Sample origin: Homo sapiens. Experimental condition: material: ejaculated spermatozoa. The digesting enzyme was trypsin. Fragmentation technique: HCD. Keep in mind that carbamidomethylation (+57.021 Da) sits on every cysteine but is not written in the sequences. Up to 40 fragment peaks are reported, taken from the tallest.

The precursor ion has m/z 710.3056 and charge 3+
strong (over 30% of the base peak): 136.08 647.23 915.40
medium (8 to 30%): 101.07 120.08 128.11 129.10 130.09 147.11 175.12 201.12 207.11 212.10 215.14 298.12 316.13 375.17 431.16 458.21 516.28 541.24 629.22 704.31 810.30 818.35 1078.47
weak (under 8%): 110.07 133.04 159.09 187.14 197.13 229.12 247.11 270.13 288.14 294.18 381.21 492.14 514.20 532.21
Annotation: y(1) +K (147.11), y(2) +F (294.18), y(3) +S (381.21), y(4) +C (541.24), y(5) +Y (704.31), y(6) +N (818.35), y(7) +P (915.40), y(7)^2+ (458.21), y(8) +Y (1078.47), b(2) +[Acetyl]-IC (316.13), b(3) +D (431.16), b(4) +T (532.21), b(5) +D (647.23), b(6) +Y (810.30), y(1)-H2O (129.10), y(1)-NH3 (130.09), b(2)-H2O (298.12), b(4)-H2O (514.20), b(5)-H2O (629.22), a(1) (128.11), a(2) (288.14), internal PN (212.10), internal YPN (375.17), internal CDTD (492.14), imm(Q) (101.07), imm(F) (120.08), imm(C(cam)) (133.04), imm(Y) (136.08)
Best hit: [Acetyl]-ICDTDYIQYPNYCSFK
Certainty: firm, 99%
Modifications: acetylation on the N-terminus
Theoretical neutral mass: 2127.8918 Da
Error: +1.5 ppm
Intensity explained: 83%
Backbone bonds with an ion: 13 of 15
Source protein: Acrosin-binding protein (ACRBP, Q8NEB7)
Protein's organism: Homo sapiens
Precursor neutral mass: 2127.895 Da
Order not shown by the fragments: I1-C2, I7-Q8